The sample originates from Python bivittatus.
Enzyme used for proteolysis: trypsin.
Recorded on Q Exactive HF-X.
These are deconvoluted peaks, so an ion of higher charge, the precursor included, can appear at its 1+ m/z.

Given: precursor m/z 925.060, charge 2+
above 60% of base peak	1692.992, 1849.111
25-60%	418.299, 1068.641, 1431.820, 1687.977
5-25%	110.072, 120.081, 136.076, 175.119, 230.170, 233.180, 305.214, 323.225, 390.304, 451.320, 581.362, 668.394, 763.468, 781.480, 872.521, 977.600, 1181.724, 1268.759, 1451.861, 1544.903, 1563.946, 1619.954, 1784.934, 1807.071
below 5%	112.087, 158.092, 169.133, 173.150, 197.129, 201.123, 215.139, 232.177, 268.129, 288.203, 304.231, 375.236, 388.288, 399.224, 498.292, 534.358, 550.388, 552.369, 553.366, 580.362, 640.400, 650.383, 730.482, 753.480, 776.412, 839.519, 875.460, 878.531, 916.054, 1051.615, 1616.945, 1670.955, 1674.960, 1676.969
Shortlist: {"(+304.21)-LYSLPVPSTLVSLR": "firm"}
Modifications: a TMTpro tag on the N-terminus
Bond coverage: 9 of 13
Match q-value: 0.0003
From protein: Dedicator of cytokinesis protein 7 isoform X1 (DOCK7, A0A9F5IVA1)
Species: Python bivittatus
Neutral mass: 1848.105 Da
Ions assigned:
* 112.09 = imm. R-NH3
* 136.08 = imm. Y
* 158.09 = y1-NH3
* 175.12 = y1
* 288.20 = y2
* 305.21 = whole tag
* 375.24 = y3
* 390.30 = a1
* 399.22 = PSTL internal
* 418.30 = b1
* 498.29 = PSTLV internal
* 553.37 = a2
* 581.36 = b2
* 640.40 = a3
* 650.38 = b3-H2O
* 668.39 = b3
* 753.48 = a4
* 763.47 = b4-H2O
* 781.48 = b4
* 872.52 = y8
* 878.53 = b5
* 916.05 = p-H2O(2+)
* 977.60 = b6
* 1051.62 = y10-NH3
* 1068.64 = y10
* 1181.72 = y11
* 1268.76 = y12
* 1431.82 = y13
* 1849.11 = p